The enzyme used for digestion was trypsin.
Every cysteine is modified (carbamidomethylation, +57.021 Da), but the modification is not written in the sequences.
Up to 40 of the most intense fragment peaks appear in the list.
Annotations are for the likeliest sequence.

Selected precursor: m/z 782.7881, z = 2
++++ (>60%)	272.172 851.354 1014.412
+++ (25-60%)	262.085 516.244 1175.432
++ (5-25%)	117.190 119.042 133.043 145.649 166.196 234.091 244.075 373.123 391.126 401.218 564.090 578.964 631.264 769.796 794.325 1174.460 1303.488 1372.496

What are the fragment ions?
  272.172 y2 +PR
  401.218 y3 +E
  516.244 y4 +D
  631.264 y5 +D
  794.325 y6 +Y
  851.354 y7 +G
  1014.412 y8 +Y
  1174.460 y9 +C
  1303.488 y10 +E
  262.085 b2 +CT
  391.126 b3 +E
  244.075 b2-H2O
  373.123 b3-H2O
  133.043 a1
  234.091 a2

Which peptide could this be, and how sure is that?
CTECYGYDDEPR
Certainty: secure, 99%

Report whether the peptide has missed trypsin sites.
Zero missed sites.

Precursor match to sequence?
theoretical_mz=782.7876; error=+0.7 ppm.